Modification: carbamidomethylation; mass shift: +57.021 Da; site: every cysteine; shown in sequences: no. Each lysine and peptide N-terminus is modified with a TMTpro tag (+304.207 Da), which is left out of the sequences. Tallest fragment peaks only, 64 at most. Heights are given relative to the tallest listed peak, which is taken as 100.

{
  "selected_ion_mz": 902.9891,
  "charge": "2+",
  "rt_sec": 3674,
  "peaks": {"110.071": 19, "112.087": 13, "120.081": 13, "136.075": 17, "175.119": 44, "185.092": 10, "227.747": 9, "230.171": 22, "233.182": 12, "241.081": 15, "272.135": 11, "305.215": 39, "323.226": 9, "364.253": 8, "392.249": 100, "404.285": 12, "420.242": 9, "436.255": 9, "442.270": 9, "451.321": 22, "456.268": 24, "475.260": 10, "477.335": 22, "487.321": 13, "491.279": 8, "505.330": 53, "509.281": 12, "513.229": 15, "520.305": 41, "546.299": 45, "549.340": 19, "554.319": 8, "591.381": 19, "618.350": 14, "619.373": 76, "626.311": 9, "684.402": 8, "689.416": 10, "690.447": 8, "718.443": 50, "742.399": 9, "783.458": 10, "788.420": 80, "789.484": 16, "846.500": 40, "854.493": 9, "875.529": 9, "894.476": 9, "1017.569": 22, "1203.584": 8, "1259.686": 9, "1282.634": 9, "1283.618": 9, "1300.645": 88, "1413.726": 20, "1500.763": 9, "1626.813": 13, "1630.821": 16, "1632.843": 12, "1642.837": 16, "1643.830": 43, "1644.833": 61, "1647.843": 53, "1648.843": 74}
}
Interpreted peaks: 175.119 (y1), 475.260 (y4), 546.299 (y5), 788.420 (y7), 1203.584 (y11), 1300.645 (y12), 1413.726 (y13), 392.249 (b1), 505.330 (b2), 689.416 (b4), 1017.569 (b7), 1259.686 (b9), 272.135 (y2-NH3), 1282.634 (y12-H2O), 1283.618 (y12-NH3), 487.321 (b2-H2O), 364.253 (a1), 477.335 (a2), 894.476 (prec-NH3++), 513.229 (internal PSVND), 626.311 (internal PSVNDI), 112.087 (imm R-NH3), 305.215 (whole tag)
Peptide matches:
1. SLPSVNDIEASVNR (0.99)
PTMs: only the fixed ones | Elemental formula: C70[13C]7H130N20[15N]2O27 | Intensity explained: 43% | Protein: Centrosome-associated protein 350 (CEP350, Q5VT06) | Species: Homo sapiens | Order taken from the database: V5-D7, I8-E9, S11-N13

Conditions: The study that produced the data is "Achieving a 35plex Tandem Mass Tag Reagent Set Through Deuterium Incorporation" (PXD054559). This one is from Homo sapiens. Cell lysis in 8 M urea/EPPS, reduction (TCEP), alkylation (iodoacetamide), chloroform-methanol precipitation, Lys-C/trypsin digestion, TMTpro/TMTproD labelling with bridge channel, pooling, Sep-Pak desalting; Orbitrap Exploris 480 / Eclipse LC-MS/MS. Sample details: material: cells. Proteolytic enzyme: trypsin. Method used for fragmentation: HCD.